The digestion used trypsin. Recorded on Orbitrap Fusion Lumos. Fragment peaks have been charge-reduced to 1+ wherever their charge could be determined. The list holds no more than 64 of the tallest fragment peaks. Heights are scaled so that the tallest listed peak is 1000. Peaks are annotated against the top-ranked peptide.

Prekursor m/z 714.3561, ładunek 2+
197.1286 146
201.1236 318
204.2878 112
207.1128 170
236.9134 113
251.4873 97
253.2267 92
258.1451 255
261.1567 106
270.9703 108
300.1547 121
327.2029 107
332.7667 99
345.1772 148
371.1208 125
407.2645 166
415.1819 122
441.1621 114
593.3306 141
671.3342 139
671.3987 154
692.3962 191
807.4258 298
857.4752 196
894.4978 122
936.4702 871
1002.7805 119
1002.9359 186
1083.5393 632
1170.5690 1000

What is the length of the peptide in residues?
It contains 13 residues.

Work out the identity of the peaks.
407.2645 = y3 | 593.3306 = y5 | 692.3962 = y6 | 807.4258 = y7 | 936.4702 = y8 | 1083.5393 = y9 | 1170.5690 = y10 | 258.1451 = b3 | 345.1772 = b4 | 201.1236 = int LS

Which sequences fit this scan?
SGLSFEDVDAFIK
Confidence: almost certain
Competing matches: none close

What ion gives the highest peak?
The peak at m/z 1170.5690 comes from y10, that is, the last 10 residues (SFEDVDAFIK), charge 1+.

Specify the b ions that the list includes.
b3 and b4.

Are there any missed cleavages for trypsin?
Count: 0.

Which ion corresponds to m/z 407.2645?
You are looking at y3 at m/z 407.2645, which corresponds to the last 3 residues (FIK), charge 1+.